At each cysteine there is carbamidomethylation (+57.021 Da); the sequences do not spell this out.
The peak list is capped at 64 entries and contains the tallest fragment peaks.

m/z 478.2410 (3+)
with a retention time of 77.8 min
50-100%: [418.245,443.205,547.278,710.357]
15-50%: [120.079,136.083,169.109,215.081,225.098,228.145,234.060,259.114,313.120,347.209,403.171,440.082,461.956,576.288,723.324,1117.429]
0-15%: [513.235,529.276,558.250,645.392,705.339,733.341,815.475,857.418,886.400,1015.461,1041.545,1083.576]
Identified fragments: 120.079 [immonium F]; 347.209 [y3]; 418.245 [y4]; 529.276 [y5-H2O]; 547.278 [y5]; 576.288 [b5]; 705.339 [b6-H2O]; 710.357 [y6]; 857.418 [y7]; 886.400 [b7]; 1015.461 [b8]
Putative peptide: LNFNSFYEATAR - 90%
Mods: none | Chemical formula: C65H93N17O20 | Theoretical neutral mass: 1431.6783 Da | Explained intensity: 43% | Bonds covered: 5 of 11 | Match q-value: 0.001 | From protein: Gamma-tubulin complex component 4 (GCP4, Q9M350) | Location: 720-731 | Taxon: Arabidopsis thaliana | Neutral mass: 1431.701 Da | Order taken from the database: L1-S5, T10-R12

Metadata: The sample originates from Arabidopsis thaliana. The digesting enzyme was trypsin. Instrument | TripleTOF 5600.